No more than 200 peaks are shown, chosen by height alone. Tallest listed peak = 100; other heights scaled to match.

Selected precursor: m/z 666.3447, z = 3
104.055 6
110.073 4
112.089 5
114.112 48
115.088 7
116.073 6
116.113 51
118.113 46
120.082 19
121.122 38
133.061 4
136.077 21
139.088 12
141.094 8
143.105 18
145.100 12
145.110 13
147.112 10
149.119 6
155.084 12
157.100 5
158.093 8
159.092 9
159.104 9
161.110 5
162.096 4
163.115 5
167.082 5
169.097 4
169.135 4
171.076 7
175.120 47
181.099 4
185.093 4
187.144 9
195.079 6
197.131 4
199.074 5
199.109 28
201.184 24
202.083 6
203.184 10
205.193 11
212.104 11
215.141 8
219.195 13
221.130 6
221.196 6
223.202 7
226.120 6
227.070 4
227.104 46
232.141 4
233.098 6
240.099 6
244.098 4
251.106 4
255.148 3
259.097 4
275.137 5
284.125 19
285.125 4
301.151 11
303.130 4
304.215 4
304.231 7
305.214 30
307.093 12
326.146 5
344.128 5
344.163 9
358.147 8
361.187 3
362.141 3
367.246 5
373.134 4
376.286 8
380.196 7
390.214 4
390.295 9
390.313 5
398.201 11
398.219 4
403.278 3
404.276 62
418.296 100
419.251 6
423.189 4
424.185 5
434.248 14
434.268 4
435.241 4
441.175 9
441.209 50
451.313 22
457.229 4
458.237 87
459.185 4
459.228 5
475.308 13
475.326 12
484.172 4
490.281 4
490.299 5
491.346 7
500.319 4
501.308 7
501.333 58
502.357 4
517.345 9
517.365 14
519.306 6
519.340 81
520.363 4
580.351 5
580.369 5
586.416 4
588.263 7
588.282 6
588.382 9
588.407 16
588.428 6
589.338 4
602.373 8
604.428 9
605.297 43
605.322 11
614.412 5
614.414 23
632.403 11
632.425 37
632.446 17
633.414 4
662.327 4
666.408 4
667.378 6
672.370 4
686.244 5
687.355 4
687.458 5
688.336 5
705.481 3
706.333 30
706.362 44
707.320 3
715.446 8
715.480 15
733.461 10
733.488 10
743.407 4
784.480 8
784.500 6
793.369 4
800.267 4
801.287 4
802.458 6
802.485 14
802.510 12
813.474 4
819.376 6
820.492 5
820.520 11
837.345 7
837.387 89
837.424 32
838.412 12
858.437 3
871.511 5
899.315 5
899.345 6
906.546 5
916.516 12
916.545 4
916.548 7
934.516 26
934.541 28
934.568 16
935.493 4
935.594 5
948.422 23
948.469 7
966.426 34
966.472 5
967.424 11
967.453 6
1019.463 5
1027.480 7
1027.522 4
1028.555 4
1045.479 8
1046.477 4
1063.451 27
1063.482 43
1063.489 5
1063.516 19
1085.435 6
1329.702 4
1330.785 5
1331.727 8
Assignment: (+304.21)-LTITSNPEMTFPGER [firm]
Mods: an iTRAQ 8-plex tag on the N-terminus | Calculated monoisotopic mass: 1996.0242 Da | Error: -6.0 ppm | Bond coverage: 13 of 14 | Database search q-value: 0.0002 | Source protein: UNC-45/Cro1/She4 central domain-containing protein (UNC45A, A0ABI7YBI6) | Protein positions: 715-729 | Organism: Felis catus | Measured neutral mass: 1996.012 Da | Order taken from the database: G13-E14
Assigned peaks: {"418.296": "b1", "837.387": "y7", "458.237": "y4", "519.340": "b2", "501.333": "b2-H2O", "116.113": "reporter", "441.209": "y4-NH3", "114.112": "reporter", "175.120": "y1", "118.113": "reporter", "706.362": "y6", "1063.482": "y9", "605.297": "y5", "121.122": "reporter", "632.425": "b3", "966.426": "y8", "305.214": "intact tag", "934.541": "b6", "614.414": "b3-H2O", "948.422": "y8-H2O", "284.125": "PGE internal", "715.480": "b4-H2O", "802.485": "b5-H2O", "967.424": "y8 M+1", "212.104": "NP internal", "820.520": "b5", "733.488": "b4", "344.163": "y3-NH3", "390.295": "a1", "604.428": "a3", "158.093": "y1-NH3", "1045.479": "y9-H2O", "916.548": "b6-H2O", "491.346": "a2", "104.055": "immonium M", "588.282": "y5-NH3", "819.376": "y7-H2O", "906.546": "a6", "688.336": "y6-H2O", "459.185": "PEMT internal", "303.130": "TSN internal", "1046.477": "y9-H2O M+1", "361.187": "y3", "705.481": "a4"}

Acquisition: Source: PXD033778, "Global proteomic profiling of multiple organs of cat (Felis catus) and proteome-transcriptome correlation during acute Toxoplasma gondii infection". The sample was prepared from Felis catus. Conditions of this sample: time: 7 days post-infection. The digest was prepared with trypsin. Run on TripleTOF 5600.